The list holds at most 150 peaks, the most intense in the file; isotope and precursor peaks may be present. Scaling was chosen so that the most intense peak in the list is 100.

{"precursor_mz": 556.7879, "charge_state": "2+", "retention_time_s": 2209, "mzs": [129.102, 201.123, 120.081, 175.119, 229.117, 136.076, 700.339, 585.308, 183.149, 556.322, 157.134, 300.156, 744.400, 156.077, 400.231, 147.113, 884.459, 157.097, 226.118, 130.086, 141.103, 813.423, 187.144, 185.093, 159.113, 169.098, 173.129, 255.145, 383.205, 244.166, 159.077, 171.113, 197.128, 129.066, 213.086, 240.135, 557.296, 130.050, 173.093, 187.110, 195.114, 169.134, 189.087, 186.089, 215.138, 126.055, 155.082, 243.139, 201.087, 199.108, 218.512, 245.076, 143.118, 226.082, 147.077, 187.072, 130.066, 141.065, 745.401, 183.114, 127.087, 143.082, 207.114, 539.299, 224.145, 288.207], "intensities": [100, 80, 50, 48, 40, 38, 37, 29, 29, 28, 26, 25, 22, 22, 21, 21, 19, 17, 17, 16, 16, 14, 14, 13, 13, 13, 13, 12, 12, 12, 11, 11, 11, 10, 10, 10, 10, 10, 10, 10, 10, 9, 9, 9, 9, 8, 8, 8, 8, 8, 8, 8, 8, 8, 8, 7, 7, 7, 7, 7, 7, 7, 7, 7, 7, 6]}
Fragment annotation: y1 +R (175.12), y4 +PAG (400.23), y6 +GQ (585.31), y7 +D (700.34), y8 +I (813.42), y9 +A (884.46), b2 +DI (229.12), b3 +A (300.16), y4-NH3 (383.21), a2 (201.12), int PAG (226.12)
First choice: DIAIDGQPAGR
How sure: confident
Lower-ranked matches: n/a
Modified residues: none | Chemical formula: C46H77N15O17 | Monoisotopic mass: 1111.5622 Da | Bond coverage: 6 of 10 | From protein: Peptidyl-prolyl cis-trans isomerase (NFIA_069730, A1D7V8) | Cleavage: one end was not made by the enzyme

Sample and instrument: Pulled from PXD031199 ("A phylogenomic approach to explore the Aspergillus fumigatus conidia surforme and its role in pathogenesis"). Proteins were subjected to digestion with trypsin. The experiment used Q Exactive HF as its mass spectrometer.